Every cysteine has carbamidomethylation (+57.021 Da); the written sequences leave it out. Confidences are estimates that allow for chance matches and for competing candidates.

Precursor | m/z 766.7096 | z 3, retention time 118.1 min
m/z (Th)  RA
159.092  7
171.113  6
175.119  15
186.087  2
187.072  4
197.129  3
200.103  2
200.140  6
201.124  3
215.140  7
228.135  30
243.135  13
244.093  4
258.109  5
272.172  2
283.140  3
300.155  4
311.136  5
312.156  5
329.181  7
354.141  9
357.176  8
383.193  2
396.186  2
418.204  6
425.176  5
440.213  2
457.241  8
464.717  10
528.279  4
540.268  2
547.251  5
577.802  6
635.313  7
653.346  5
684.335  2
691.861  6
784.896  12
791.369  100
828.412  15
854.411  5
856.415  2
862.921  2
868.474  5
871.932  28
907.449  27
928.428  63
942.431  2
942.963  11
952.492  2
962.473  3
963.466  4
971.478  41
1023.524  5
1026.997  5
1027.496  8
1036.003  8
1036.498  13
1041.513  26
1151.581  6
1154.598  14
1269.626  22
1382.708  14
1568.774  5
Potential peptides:
1) GGLEGAASSWLDLLHPFEQDR (prob. 0.99)
PTMs: none
Elemental formula: C102H152N28O33
Precursor mass error: -0.3 ppm
Explained intensity: 87%
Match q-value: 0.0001
Identified fragments:
159.092	immonium W
171.113	internal GL
175.119	y1
187.072	internal EG
200.103	internal GAA
200.140	a3
215.140	internal LE-CO
228.135	b3
243.135	internal LE
244.093	internal QD
258.109	internal EQ
300.155	internal GLE
329.181	a4
357.176	b4
396.186	y6^2+
418.204	y3
464.717	y7^2+
528.279	internal WLDL
547.251	y4
577.802	y9^2+
635.313	y10^2+
691.861	y11^2+
784.896	y12^2+
791.369	y6
828.412	y13^2+
862.921	y14-H2O^2+
871.932	y14^2+
907.449	y15^2+
928.428	y7
942.963	y16^2+
962.473	y17-H2O^2+
971.478	y17^2+
1026.997	y18-H2O^2+
1027.496	y18-H2O^2+ iso1
1036.003	y18^2+
1036.498	y18^2+ iso1
1041.513	y8
1154.598	y9
1269.626	y10
1382.708	y11
1568.774	y12

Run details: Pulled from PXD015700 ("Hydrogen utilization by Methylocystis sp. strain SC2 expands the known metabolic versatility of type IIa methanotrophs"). The sample analysed here came from Methylocystis hydrogenophila. Experimental condition: strain: SC2; material: cells. Protein digestion was performed with trypsin. Instrument of acquisition: Q Exactive.